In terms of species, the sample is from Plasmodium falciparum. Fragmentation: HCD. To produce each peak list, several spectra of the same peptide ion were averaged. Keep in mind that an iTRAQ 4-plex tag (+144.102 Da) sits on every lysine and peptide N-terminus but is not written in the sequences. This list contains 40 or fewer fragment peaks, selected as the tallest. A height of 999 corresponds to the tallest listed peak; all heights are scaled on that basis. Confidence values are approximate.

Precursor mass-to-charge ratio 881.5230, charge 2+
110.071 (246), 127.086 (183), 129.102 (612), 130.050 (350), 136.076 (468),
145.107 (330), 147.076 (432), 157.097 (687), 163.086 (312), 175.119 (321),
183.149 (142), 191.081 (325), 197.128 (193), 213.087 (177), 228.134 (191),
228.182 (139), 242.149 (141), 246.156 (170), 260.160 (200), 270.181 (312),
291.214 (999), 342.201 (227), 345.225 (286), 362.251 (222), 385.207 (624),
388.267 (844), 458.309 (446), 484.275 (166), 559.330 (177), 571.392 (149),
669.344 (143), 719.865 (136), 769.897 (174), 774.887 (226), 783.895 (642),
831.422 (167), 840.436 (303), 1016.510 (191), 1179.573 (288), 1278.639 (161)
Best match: TVLIM(+15.99)ELINNVAK (99%)
Chemical formula: C73[13C]6H140N18[15N]2O22S
Theoretical neutral mass: 1761.0314 Da
Share of listed intensity explained: 21%
Bond coverage: 6 of 12
Peaks accounted for: y1 at 291.214 | y2 at 362.251 | b1 at 246.156 | b2 at 345.225 | b3 at 458.309 | b4 at 571.392 | whole tag at 145.107